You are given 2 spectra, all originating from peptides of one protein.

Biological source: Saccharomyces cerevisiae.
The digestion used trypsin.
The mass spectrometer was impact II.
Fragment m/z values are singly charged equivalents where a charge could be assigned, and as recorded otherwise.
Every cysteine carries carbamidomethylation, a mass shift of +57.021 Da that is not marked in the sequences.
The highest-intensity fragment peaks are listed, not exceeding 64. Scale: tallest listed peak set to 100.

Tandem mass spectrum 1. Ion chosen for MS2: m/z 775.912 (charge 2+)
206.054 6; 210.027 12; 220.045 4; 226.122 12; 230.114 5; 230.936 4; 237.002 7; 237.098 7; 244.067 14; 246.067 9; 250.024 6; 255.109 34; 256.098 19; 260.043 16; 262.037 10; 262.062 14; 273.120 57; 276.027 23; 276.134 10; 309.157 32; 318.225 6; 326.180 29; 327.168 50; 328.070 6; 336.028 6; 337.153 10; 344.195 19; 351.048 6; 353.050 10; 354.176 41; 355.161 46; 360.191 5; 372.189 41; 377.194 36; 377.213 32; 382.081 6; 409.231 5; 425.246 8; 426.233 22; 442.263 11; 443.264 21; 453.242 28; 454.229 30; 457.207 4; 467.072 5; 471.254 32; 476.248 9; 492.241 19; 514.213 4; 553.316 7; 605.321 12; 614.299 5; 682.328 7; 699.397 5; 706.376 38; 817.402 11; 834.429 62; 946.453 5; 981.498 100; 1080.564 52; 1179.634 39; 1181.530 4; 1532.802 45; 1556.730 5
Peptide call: QGSVVVFQTIDTTR
Match probability: 99%
Matched peaks:
206.054 6 (n/a); 210.027 12 (n/a); 220.045 4 (n/a); 226.122 12 (n/a); 230.114 5 (QT internal); 230.936 4 (n/a); 237.002 7 (n/a); 237.098 7 (n/a); 244.067 14 (n/a); 246.067 9 (n/a); 250.024 6 (n/a); 255.109 34 (b3-H2O); 256.098 19 (n/a); 260.043 16 (n/a); 262.037 10 (n/a); 262.062 14 (n/a); 273.120 57 (b3); 276.027 23 (n/a); 276.134 10 (FQ internal); 309.157 32 (n/a); 318.225 6 (n/a); 326.180 29 (n/a); 327.168 50 (n/a); 328.070 6 (n/a); 336.028 6 (n/a); 337.153 10 (n/a); 344.195 19 (a4); 351.048 6 (n/a); 353.050 10 (n/a); 354.176 41 (b4-H2O); 355.161 46 (b4-NH3); 360.191 5 (y3-NH3); 372.189 41 (b4); 377.194 36 (n/a); 377.213 32 (y3); 382.081 6 (n/a); 409.231 5 (n/a); 425.246 8 (n/a); 426.233 22 (n/a); 442.263 11 (n/a); 443.264 21 (a5); 453.242 28 (b5-H2O); 454.229 30 (b5-NH3); 457.207 4 (n/a); 467.072 5 (n/a); 471.254 32 (b5); 476.248 9 (VFQT internal); 492.241 19 (y4); 514.213 4 (n/a); 553.316 7 (n/a); 605.321 12 (y5); 614.299 5 (n/a); 682.328 7 (n/a); 699.397 5 (n/a); 706.376 38 (y6); 817.402 11 (y7-NH3); 834.429 62 (y7); 946.453 5 (n/a); 981.498 100 (y8); 1080.564 52 (y9); 1179.634 39 (y10); 1181.530 4 (n/a); 1532.802 45 (n/a); 1556.730 5 (n/a)

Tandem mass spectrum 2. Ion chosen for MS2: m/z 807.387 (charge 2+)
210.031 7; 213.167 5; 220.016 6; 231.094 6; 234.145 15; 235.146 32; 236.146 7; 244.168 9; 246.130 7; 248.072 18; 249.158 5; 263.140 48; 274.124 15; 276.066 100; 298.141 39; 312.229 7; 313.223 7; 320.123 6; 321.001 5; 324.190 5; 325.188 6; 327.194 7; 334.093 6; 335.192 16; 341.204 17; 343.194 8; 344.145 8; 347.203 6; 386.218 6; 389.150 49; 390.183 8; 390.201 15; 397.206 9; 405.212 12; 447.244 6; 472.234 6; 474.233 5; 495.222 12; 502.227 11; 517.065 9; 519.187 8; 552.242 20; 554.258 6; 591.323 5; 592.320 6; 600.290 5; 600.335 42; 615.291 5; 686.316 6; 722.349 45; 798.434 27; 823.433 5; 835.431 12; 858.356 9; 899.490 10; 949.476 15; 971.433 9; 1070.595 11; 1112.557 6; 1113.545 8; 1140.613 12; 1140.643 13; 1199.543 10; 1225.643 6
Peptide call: DCILYNLGLGCTSK
Match probability: 99%
Matched peaks:
210.031 7 (n/a); 213.167 5 (n/a); 220.016 6 (n/a); 231.094 6 (n/a); 234.145 15 (y2); 235.146 32 (n/a); 236.146 7 (n/a); 244.168 9 (n/a); 246.130 7 (n/a); 248.072 18 (a2); 249.158 5 (n/a); 263.140 48 (n/a); 274.124 15 (n/a); 276.066 100 (b2); 298.141 39 (n/a); 312.229 7 (n/a); 313.223 7 (n/a); 320.123 6 (n/a); 321.001 5 (n/a); 324.190 5 (n/a); 325.188 6 (n/a); 327.194 7 (n/a); 334.093 6 (n/a); 335.192 16 (y3); 341.204 17 (n/a); 343.194 8 (n/a); 344.145 8 (n/a); 347.203 6 (n/a); 386.218 6 (n/a); 389.150 49 (b3); 390.183 8 (n/a); 390.201 15 (n/a); 397.206 9 (n/a); 405.212 12 (n/a); 447.244 6 (n/a); 472.234 6 (n/a); 474.233 5 (n/a); 495.222 12 (y4); 502.227 11 (b4); 517.065 9 (n/a); 519.187 8 (n/a); 552.242 20 (y5); 554.258 6 (n/a); 591.323 5 (n/a); 592.320 6 (n/a); 600.290 5 (n/a); 600.335 42 (n/a); 615.291 5 (n/a); 686.316 6 (n/a); 722.349 45 (y7); 798.434 27 (n/a); 823.433 5 (n/a); 835.431 12 (y8); 858.356 9 (n/a); 899.490 10 (n/a); 949.476 15 (y9); 971.433 9 (n/a); 1070.595 11 (n/a); 1112.557 6 (y10); 1113.545 8 (n/a); 1140.613 12 (n/a); 1140.643 13 (n/a); 1199.543 10 (n/a); 1225.643 6 (n/a)

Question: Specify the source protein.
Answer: Peroxisomal hydratase-dehydrogenase-epimerase (FOX2, Q02207).

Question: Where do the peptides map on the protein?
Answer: DCILYNLGLGCTSK (630-643), QGSVVVFQTIDTTR (868-881).

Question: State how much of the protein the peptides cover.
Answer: The sequence coverage is 28 of 900 residues, equal to 3%.